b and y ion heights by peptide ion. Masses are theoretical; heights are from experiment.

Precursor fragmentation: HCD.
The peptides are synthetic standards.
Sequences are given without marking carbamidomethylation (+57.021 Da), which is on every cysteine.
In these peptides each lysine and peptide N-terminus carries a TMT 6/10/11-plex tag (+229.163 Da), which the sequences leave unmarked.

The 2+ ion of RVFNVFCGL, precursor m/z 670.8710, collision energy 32
132.102 / 110 y1
189.123 / 230 y2
349.154 / 699 y3
373.729 / 220 b4²⁺
386.271 / 100 b1
423.263 / 440 b5²⁺
485.340 / 50 b2
496.222 / 120 y4
496.798 / 649 b6²⁺
576.813 / 999 b7²⁺
605.324 / 599 b8²⁺
632.408 / 80 b3
709.334 / 20 y6
746.451 / 180 b4
845.519 / 340 b5
992.588 / 390 b6
1152.619 / 30 b7
1209.640 / 50 b8

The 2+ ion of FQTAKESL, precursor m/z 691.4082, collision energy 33
377.239 / 609 b1
505.297 / 360 b2
517.824 / 380 b5²⁺
582.345 / 999 b6²⁺
606.345 / 180 b3
625.861 / 599 b7²⁺
677.382 / 150 b4
705.434 / 180 y4
776.472 / 210 y5
877.519 / 300 y6
1005.578 / 350 y7

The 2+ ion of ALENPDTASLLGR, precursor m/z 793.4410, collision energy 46
175.119 / 460 y1
232.140 / 160 y2
301.207 / 999 b1
345.224 / 120 y3
414.291 / 420 b2
458.309 / 90 y4
543.334 / 480 b3
545.341 / 80 y5
616.378 / 80 y6
657.377 / 589 b4
717.425 / 370 y7
754.430 / 20 b5
832.452 / 20 y8
869.457 / 140 b6
929.505 / 80 y9
970.504 / 30 b7
1041.541 / 20 b8
1043.548 / 30 y10
1128.573 / 20 b9
1172.591 / 20 y11
1285.675 / 10 y12

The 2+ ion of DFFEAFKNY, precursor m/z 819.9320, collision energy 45
345.197 / 999 b1
492.266 / 420 b2
639.334 / 310 b3
653.382 / 100 y3
672.374 / 20 b7²⁺
768.377 / 559 b4
800.450 / 50 y4
839.414 / 270 b5
871.488 / 60 y5
986.482 / 70 b6
1000.530 / 20 y6

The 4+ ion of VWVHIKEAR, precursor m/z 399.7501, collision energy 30
175.119 / 120 y1
246.156 / 330 y2
328.205 / 340 y6³⁺
329.239 / 370 b1
361.228 / 10 y7³⁺
366.732 / 450 y4²⁺
375.199 / 50 y3
376.226 / 140 b4²⁺
407.934 / 40 b6³⁺
423.274 / 999 y5²⁺
432.768 / 10 b5²⁺
450.948 / 60 b7³⁺
474.627 / 30 b8³⁺
491.803 / 829 y6²⁺
515.318 / 719 b2
541.338 / 100 y7²⁺
614.386 / 529 b3
634.377 / 70 y8²⁺
732.457 / 10 y4
751.445 / 50 b4
845.541 / 10 y5

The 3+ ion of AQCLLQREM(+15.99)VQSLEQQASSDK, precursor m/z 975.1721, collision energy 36
301.207 / 234 b1
376.276 / 999 y1
429.266 / 149 b2
491.303 / 170 y2
550.316 / 64 b7²⁺
561.285 / 42 y8²⁺
578.335 / 255 y3
589.297 / 149 b3
614.837 / 85 b8²⁺
665.367 / 468 y4
688.355 / 42 b9²⁺
702.381 / 191 b4
736.404 / 489 y5
801.918 / 64 b11²⁺
815.465 / 213 b5
845.434 / 64 b12²⁺
864.462 / 234 y6
901.976 / 42 b13²⁺
943.523 / 298 b6
966.498 / 149 b14²⁺
992.521 / 213 y7
1030.527 / 64 b15²⁺
1094.556 / 85 b16²⁺
1099.624 / 42 b7
1121.564 / 191 y8
1130.075 / 42 b17²⁺
1217.107 / 42 b19²⁺
1228.667 / 42 b8
1234.648 / 149 y9
1274.620 / 64 b20²⁺
1312.155 / 21 y20²⁺
1321.680 / 128 y10
1375.702 / 85 b9
1449.738 / 42 y11
1548.807 / 21 y12